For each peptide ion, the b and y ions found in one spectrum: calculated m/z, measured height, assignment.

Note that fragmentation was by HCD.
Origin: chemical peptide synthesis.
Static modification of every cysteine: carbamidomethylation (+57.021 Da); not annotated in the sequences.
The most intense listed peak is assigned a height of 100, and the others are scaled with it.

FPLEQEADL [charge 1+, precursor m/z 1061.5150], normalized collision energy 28
245.13/24 b2, 247.13/3 y2,
358.21/19 b3, 447.21/4 y4,
487.26/50 b4, 575.27/22 y5,
615.31/50 b5, 704.31/8 y6,
744.36/75 b6, 815.39/47 b7,
914.45/31 y8, 930.42/100 b8

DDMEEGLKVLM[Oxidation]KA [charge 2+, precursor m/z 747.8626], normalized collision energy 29
218.15/100 y2, 231.06/52 b2,
362.10/66 b3, 365.19/59 y3,
438.27/5 y8++, 478.27/48 y4,
491.14/54 b4, 502.79/24 y9++,
567.32/34 y10++, 577.34/39 y5,
620.19/18 b5, 632.84/99 y11++,
639.29/3 b11++, 677.21/35 b6,
690.35/32 y12++, 703.34/9 b12++,
705.43/53 y6, 790.29/37 b7,
818.52/10 y7, 875.54/81 y8,
918.39/7 b8, 1004.58/55 y9,
1017.46/48 b9, 1130.54/38 b10,
1133.62/31 y10, 1264.66/4 y11,
1277.58/23 b11

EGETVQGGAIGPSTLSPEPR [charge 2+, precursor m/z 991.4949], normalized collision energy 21
272.17/13 y2, 417.16/2 b4,
498.27/19 y4, 516.23/14 b5,
585.30/26 y5, 644.29/14 b6,
698.38/6 y6, 701.31/6 b7,
733.88/11 y15++, 758.33/3 b8,
783.42/5 y16++, 799.43/5 y7,
829.37/21 b9, 833.94/8 y17++,
898.46/2 y18++, 942.45/46 b10,
983.52/34 y9, 999.47/13 b11,
1040.54/100 y10, 1153.62/30 y11,
1224.66/7 y12, 1281.68/13 y13,
1338.70/33 y14, 1397.69/8 b15,
1466.76/30 y15, 1484.72/8 b16,
1565.83/4 y16, 1710.82/2 b18

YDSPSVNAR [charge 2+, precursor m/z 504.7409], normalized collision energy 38
175.12/33 y1, 246.16/67 y2,
279.10/74 b2, 322.18/35 y6++,
360.20/27 y3, 365.70/2 y7++,
366.13/7 b3, 459.27/27 y4,
546.30/90 y5, 643.35/100 y6,
730.38/81 y7, 845.41/36 y8

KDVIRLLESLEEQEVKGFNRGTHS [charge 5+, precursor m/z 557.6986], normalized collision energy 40
106.05/83 y1, 243.11/62 y2,
244.13/17 b2, 368.20/10 y10+++,
401.18/10 y4, 419.78/12 b7++,
438.21/35 y8++, 484.30/33 b8++,
502.26/60 y9++, 527.82/41 b9++,
551.79/21 y10++, 584.36/16 b10++,
616.31/24 y11++, 648.88/28 b11++,
671.32/43 y6, 680.34/15 y12++,
705.39/12 b18+++, 713.40/21 b12++,
725.47/13 b6, 744.86/17 y13++,
809.38/13 y14++, 818.39/11 y7,
838.55/16 b7, 875.41/100 y8,
967.59/11 b8, 1003.51/39 y9,
1054.63/27 b9, 1102.58/10 y10

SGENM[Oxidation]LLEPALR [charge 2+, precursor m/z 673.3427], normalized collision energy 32
145.06/5 b2, 175.12/15 y1,
274.10/6 b3, 288.20/6 y2,
359.24/3 y3, 388.15/5 b4,
456.29/100 y4, 479.77/1 y8++,
535.18/8 b5, 536.79/1 y9++,
585.34/54 y5, 648.27/5 b6,
698.42/72 y6, 761.35/2 b7,
811.50/49 y7, 890.39/1 b8,
958.54/9 y8, 1072.58/4 y9